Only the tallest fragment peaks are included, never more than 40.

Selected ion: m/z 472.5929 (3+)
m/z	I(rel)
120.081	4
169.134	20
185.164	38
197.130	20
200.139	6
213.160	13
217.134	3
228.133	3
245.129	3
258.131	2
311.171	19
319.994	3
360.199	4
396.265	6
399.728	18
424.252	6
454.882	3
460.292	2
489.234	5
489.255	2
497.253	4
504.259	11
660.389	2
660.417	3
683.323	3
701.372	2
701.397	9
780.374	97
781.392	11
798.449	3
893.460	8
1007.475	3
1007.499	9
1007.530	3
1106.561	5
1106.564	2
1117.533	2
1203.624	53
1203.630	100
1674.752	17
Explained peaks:
y7	780.374
y11	1203.624
a2	185.164
internal-PV-CO	169.134
internal-PV	197.130
internal-PVN	311.171
b2	213.160
y9++	504.259
y9	1007.499
y8	893.460
internal-IPVN	424.252
internal-NL-CO	200.139
y3	360.199
y4	497.253
y6	683.323
internal-NL	228.133
y10	1106.564
Ranked matches:
1) VIPVNLPGEHGQR (99%)
PTMs: none; Formula: C62H102N20O18; Error: -7.9 ppm; Intensity explained: 60%; Precursor neutral mass: 1414.757 Da; Peptide ends: one end was not made by the enzyme

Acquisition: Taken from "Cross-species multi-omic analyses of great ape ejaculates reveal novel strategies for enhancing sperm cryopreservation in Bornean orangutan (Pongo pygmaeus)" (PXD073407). Species listed for the study: Pan troglodytes and Pongo pygmaeus. The sample: material: seminal plasma. Protease for the digest: trypsin. The instrument in this experiment was Orbitrap Fusion.